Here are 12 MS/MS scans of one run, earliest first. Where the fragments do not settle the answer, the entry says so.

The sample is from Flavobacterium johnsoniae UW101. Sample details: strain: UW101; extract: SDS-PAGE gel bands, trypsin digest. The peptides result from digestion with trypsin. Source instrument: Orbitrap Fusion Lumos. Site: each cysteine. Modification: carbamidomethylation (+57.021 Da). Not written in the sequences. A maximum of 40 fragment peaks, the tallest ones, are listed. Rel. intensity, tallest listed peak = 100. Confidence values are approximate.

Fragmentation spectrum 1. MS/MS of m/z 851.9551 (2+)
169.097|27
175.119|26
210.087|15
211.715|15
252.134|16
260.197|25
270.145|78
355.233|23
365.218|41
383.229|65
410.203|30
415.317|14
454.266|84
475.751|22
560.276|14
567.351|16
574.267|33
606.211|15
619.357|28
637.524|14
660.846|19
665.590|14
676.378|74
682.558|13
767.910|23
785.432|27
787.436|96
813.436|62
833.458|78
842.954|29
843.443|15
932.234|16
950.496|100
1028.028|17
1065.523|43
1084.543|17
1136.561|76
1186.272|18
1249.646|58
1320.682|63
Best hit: [Delta:H(2)C(2)]-AATIALADHHGPAYLR
Confidence in the match: high
Close rivals: n/a
Precursor mass error: +0.3 ppm
From protein: Transketolase, central region (Fjoh_0049, A5FNX8)
Observed mass: 1701.896 Da
Marked peaks:
y8	950.496
b5	454.266
b3	270.145
y10	1136.561
y6	676.378
b4	383.229
y12	1320.682
y7	813.436
y11	1249.646
y9	1065.523
b4-H2O	365.218
precursor-H2O^2	842.954
y5	619.357
b2	169.097
y1	175.119
a4	355.233
y14^2	767.910
y8^2	475.751
y12^2	660.846
b6	567.351
b3-H2O	252.134
precursor-NH3^2	843.443
y10-NH3^2	560.276

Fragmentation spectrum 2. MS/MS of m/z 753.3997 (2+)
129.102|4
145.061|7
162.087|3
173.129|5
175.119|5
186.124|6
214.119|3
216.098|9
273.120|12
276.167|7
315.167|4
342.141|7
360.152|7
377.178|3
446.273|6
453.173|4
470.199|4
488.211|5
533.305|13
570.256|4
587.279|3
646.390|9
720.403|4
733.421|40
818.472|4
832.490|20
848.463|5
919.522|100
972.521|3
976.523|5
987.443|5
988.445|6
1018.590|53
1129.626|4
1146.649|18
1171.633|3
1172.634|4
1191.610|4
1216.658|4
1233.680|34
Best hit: SGQSQVSVSLSGIRT
Confidence in the match: very high
Close rivals: n/a
Formula: C61H108N20O24
Precursor mass error: +0.2 ppm
From protein: Polysaccharide export protein (Fjoh_0353, A5FN31)
Observed mass: 1504.785 Da
Specificity: one end was not made by the enzyme
Marked peaks:
y9	919.522
y10	1018.590
y7	733.421
y12	1233.680
y8	832.490
y11	1146.649
y5	533.305
b3	273.120
int QS	216.098
y6	646.390
b4	360.152
b2	145.061
y2	276.167
b4-H2O	342.141
y4	446.273
b5	488.211
b5-H2O	470.199
int SQV	315.167
y11-NH3	1129.626
b6-NH3	570.256
y12-NH3	1216.658
b6	587.279

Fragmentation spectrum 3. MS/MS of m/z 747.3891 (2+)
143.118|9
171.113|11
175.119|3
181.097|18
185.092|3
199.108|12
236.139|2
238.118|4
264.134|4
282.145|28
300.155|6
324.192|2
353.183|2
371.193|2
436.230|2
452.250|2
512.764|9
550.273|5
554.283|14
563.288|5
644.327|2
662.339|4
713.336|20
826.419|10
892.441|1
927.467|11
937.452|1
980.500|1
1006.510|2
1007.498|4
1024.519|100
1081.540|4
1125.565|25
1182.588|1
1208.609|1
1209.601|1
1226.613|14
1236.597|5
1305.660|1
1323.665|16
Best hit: AVPTTPTIYNFNR
Confidence in the match: very high
Close rivals: n/a
Formula: C68H104N18O20
Precursor mass error: -2.5 ppm
From protein: Chitinase ChiA (chiA, A5FB63)
Observed mass: 1492.764 Da
Specificity: one end was not made by the enzyme
Marked peaks:
y8	1024.519
int PTT-H2O	282.145
y9	1125.565
y5	713.336
int PT-H2O	181.097
y11	1323.665
y10	1226.613
y9-H2O^2	554.283
int PT	199.108
b2	171.113
y7	927.467
y6	826.419
y8^2	512.764
a2	143.118
int PTT	300.155
y4	550.273
y9^2	563.288
y8-NH3	1007.498
y11^2	662.339
y1	175.119
y3	436.230
y8-H2O	1006.510
b5-H2O	452.250
y10-H2O isotope	1209.601
y10-H2O	1208.609
y11-H2O	1305.660

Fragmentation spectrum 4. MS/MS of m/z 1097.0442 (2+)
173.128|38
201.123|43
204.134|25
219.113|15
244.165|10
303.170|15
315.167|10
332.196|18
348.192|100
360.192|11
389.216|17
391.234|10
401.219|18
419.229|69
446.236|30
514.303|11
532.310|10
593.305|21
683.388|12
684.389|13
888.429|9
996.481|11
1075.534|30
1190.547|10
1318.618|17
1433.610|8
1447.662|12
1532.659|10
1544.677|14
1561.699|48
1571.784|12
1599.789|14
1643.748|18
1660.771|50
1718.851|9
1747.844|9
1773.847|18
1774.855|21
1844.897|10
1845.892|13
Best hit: SIFAIVNEQDRYYFGGQGK picked at isotope +1
Confidence in the match: very high
Close rivals: n/a
Formula: C100H146N26O30
From protein: Luciferase family protein (Fjoh_3196, A5FF09)
Observed mass: 2192.074 Da (M+1 peak)
Marked peaks:
b3	348.192
b4	419.229
y14	1660.771
y13	1561.699
b2	201.123
a2	173.128
y5	446.236
y9	1075.534
y2	204.134
y15 isotope	1774.855
y6	593.305
b4-H2O	401.219
y3	332.196
y14-NH3	1643.748
y15	1773.847
y11	1318.618
y4	389.216
int FA	219.113
b13	1599.789
y13-NH3	1544.677
y16 isotope	1845.892
a13	1571.784
y12	1447.662
y17^2	996.481
b5-H2O	514.303
b5	532.310
a4	391.234
y10	1190.547
y16	1844.897
y3-NH3	315.167

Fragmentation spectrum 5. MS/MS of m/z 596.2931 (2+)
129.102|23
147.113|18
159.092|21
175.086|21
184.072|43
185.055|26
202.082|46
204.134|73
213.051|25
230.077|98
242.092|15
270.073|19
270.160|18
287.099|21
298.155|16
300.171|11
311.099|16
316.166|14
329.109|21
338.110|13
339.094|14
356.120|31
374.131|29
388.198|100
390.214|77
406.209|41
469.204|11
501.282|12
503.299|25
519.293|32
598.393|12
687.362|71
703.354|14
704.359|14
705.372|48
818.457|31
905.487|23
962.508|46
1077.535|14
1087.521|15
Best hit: NDGSLWIW[Oxidation]GK
Confidence in the match: low
Close rivals: NDGSLW[Oxidation]IWGK [very low]
The site of the modification is ambiguous.
Observed mass: 1190.572 Da
Marked peaks for the first candidate:
y3-H2O	388.198
b2	230.077
y2	204.134
y5	705.372
a2	202.082
y8	962.508
y3	406.209
y4	519.293
b4-H2O	356.120
y6	818.457
b4	374.131
b2-NH3	213.051
y1-H2O	129.102
y7	905.487
immonium W	159.092
b3	287.099
b3-NH3	270.073
y1	147.113
int IW[Oxidation]	316.166
y9	1077.535
y4-H2O	501.282
b5-H2O	469.204
int LW	300.171

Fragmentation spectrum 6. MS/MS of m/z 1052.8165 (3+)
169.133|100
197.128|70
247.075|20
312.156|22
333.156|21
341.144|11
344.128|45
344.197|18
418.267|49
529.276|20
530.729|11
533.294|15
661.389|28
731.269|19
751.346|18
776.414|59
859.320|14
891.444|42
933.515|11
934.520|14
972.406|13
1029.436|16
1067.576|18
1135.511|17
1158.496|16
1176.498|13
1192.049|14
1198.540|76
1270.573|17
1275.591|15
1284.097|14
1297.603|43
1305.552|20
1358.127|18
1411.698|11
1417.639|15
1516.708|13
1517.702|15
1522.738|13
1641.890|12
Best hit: MDPVFGQLSFDDHEQIVFCN[Deamidated]DKDTGLK
Confidence in the match: high
Close rivals: n/a
Formula: C138H206N34O47S2
Precursor mass error: +1.9 ppm
From protein: Leucine dehydrogenase (Fjoh_2201, A5FHT8)
Observed mass: 3155.428 Da
Marked peaks:
int PV-CO	169.133
y10	1198.540
int PV	197.128
y7	776.414
y4	418.267
b3	344.128
y11	1297.603
y8	891.444
y6	661.389
int DPV	312.156
int FGQ	333.156
b2	247.075
int PVFGQ	529.276
int PVF	344.197
y5	533.294
y22^2	1284.097

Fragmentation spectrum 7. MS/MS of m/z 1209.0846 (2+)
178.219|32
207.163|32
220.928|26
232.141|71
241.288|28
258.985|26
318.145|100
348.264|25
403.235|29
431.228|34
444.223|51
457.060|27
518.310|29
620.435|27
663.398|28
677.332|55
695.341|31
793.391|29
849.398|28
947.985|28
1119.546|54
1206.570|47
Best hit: [Delta:H(2)C(2)]-SGFIYTLTSNTSPTQTFTPDGR
Confidence in the match: low
Close rivals: n/a
Observed mass: 2416.155 Da
Marked peaks:
b3	318.145
y2	232.141
b6-H2O	677.332
y10	1119.546
y4	444.223
y11	1206.570
b4	431.228
b6	695.341
a4	403.235
y7	793.391

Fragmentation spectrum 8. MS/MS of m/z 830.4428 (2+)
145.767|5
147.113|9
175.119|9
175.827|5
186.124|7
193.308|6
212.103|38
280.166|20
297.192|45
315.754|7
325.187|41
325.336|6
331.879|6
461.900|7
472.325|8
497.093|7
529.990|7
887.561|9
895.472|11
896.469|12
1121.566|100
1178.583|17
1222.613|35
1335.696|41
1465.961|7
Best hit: [Delta:H(2)C(2)]-QGIITPEMEYIAIR
Confidence in the match: high
Close rivals: n/a
Precursor mass error: +0.5 ppm
From protein: Phosphomethylpyrimidine synthase (thiC, A5FJH8)
Observed mass: 1658.871 Da
Marked peaks:
y9	1121.566
a3	297.192
y11	1335.696
b3	325.187
b2	212.103
y10	1222.613
y7 isotope	896.469
y7	895.472
y1	175.119
y4	472.325

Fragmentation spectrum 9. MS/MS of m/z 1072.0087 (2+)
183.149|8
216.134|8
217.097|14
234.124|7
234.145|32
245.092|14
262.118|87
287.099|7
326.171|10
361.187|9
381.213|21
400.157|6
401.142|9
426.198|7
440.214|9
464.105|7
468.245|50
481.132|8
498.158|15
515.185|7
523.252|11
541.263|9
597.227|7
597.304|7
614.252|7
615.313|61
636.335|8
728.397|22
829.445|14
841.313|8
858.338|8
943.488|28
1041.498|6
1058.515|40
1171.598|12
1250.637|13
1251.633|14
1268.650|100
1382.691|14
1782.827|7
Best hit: FNVN[Deamidated]GNNNPIDNTIFSFSK
Confidence in the match: high
Close rivals: FNVNGN[Deamidated]NNPIDNTIFSFSK [very low]; FNVNGNN[Deamidated]NPIDNTIFSFSK [very low]
The site of the modification is ambiguous.
Formula: C95H139N25O32
Precursor mass error: +0.5 ppm
From protein: YD repeat protein (Fjoh_0606, A5FMC0)
Observed mass: 2142.003 Da
Marked peaks for the first candidate:
y11	1268.650
b2	262.118
y5	615.313
y4	468.245
y9	1058.515
y2	234.145
y8	943.488
y6	728.397
y3	381.213
b2-NH3	245.092
y11-NH3	1251.633
y7	829.445
y12	1382.691
y11-H2O	1250.637
y10	1171.598
int PID	326.171
int PIDNT	541.263
int N[Deamidated]GNN	401.142
b3	361.187
int NPID	440.214
b8-NH3	858.338
y2-H2O	216.134
a2	234.124
int N[Deamidated]GN	287.099
y16	1782.827
y5-H2O	597.304
int GNNN	400.157

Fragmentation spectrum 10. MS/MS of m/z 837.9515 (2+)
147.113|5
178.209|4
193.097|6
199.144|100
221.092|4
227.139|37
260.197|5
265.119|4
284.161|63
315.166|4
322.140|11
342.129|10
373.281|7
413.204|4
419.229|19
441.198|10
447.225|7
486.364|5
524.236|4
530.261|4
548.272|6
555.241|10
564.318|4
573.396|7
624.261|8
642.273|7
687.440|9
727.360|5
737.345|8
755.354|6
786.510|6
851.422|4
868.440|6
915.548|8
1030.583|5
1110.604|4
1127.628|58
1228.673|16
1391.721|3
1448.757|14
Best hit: [Delta:H(2)C(2)]-SLGYTPDEVNSILLK
Confidence in the match: moderate
Close rivals: n/a
Observed mass: 1673.888 Da
Marked peaks:
a2	199.144
b3	284.161
y10	1127.628
b2	227.139
a4	419.229
y11	1228.673
y13	1448.757
int GYT	322.140
int PDEVN	555.241
int PDE	342.129
int PDEV	441.198
y6	687.440
y8	915.548
y3	373.281
int PDEVNS	642.273
b4	447.225
y5	573.396
y7	786.510
int GY-CO	193.097
b5	548.272
y9	1030.583
y4	486.364
y1	147.113
y2	260.197
y10^2	564.318
int NSI	315.166
b5-H2O	530.261
y10-NH3	1110.604
int YT	265.119
int GY	221.092

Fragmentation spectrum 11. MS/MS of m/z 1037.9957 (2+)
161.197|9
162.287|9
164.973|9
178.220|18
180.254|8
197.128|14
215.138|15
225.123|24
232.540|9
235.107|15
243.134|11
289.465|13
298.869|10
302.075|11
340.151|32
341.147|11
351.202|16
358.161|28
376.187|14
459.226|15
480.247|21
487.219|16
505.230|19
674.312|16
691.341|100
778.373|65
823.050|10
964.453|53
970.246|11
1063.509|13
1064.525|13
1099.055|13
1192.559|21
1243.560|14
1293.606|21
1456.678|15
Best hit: ELDFLYTEVWSPNEGFK picked at isotope +1
Confidence in the match: very high
Close rivals: n/a
Formula: C98H136N20O30
From protein: Candidate dextranase Glycoside hydrolase family 66 (Fjoh_4431, A5FBI2)
Observed mass: 2073.977 Da (M+1 peak)
Marked peaks:
y6	691.341
y7	778.373
y8	964.453
b3-H2O	340.151
b3	358.161
b2-H2O	225.123
y4	480.247
y10	1192.559
y11	1293.606
b4	505.230
y6-NH3	674.312
b4-H2O	487.219
y3	351.202
y12	1456.678
a2	215.138
int LDF	376.187
b2	243.134
int PNE	341.147

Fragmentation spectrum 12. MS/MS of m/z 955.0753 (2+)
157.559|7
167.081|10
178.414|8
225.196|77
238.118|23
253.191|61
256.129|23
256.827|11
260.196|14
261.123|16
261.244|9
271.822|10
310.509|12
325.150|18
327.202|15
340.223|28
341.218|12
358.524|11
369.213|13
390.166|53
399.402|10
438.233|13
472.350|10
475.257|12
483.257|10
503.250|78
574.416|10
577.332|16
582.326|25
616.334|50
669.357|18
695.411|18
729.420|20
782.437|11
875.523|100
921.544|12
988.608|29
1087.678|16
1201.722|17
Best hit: [Delta:H(2)C(2)]-ILSPSALNVIPYELIIK
Confidence in the match: low
Close rivals: n/a
Observed mass: 1908.136 Da
Marked peaks:
y7	875.523
int IPYE	503.250
a2	225.196
b2	253.191
int PYE	390.166
int PYELI	616.334
y8	988.608
b3	340.223
int PSALNV	582.326
int PSA	256.129
int PSA-H2O	238.118
int PYELII	729.420
y10	1201.722
y9	1087.678
int PY	261.123
b6-H2O	577.332
int LNV	327.202
y2	260.196
int PSAL	369.213
b9	921.544
int PSALN	483.257